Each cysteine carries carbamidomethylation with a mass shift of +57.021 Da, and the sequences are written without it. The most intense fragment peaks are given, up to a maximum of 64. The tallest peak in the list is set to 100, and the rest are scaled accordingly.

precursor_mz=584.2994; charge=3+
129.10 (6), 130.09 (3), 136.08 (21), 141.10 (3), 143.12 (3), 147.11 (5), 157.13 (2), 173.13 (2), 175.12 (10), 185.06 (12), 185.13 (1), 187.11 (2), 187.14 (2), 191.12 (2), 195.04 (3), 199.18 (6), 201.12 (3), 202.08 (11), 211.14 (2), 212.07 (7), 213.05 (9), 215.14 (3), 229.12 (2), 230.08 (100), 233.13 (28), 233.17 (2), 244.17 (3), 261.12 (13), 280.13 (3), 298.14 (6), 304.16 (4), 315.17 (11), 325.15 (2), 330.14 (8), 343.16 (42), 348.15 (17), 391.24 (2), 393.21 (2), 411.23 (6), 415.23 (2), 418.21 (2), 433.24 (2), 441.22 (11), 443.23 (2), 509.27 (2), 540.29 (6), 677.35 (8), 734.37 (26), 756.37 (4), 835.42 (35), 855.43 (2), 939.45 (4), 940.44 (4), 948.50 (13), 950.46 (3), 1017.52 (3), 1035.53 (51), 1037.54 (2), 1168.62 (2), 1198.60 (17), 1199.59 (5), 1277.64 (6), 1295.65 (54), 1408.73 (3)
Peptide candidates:
1. DNLIPYSLTGHVHER (near certain, 99%)
Modified residues: none | Monoisotopic mass: 1749.8798 Da | Precursor mass error: -2.0 ppm | Intensity explained: 84% | Backbone bonds with an ion: 13 of 14 | From protein: Semialdehyde dehydrogenase NAD-binding domain-containing protein (BJF96_g8554, A0A2J8DS26) | Protein positions: 275-289 | Organism: Verticillium dahliae | Measured neutral mass: 1749.876 Da
Annotation: y1 +R (175.12), y2 +E (304.16), y3 +H (441.22), y4 +V (540.29), y5 +H (677.35), y6 +G (734.37), y7 +T (835.42), y7^2 (418.21), y8 +L (948.50), y9 +S (1035.53), y10 +Y (1198.60), y11 +P (1295.65), y12 +I (1408.73), b2 +DN (230.08), b3 +L (343.16), b9 (1017.52), y9-18^2 (509.27), y11-18 (1277.64), b2-18 (212.07), b2-17 (213.05), b3-18 (325.15), a2 (202.08), a3 (315.17), SL-28 internal (173.13), LT-28 internal (187.14), SL internal (201.12), IP internal (211.14), LT internal (215.14), PY-28 internal (233.13), PY internal (261.12), PYS-18 internal (330.14), PYS internal (348.15), imm Y (136.08)

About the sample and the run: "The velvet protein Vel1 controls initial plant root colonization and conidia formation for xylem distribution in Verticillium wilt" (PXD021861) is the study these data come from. The sample originates from Verticillium dahliae JR2. Experimental condition: strain: JR2; material: mycelium; medium: potato dextrose medium; time: 72 h growth; extract: GFP-Trap affinity pull-down. Enzymatic digestion was performed using trypsin. Acquisition was done on Q Exactive HF. Fragment m/z values are singly charged equivalents where a charge could be assigned, and as recorded otherwise.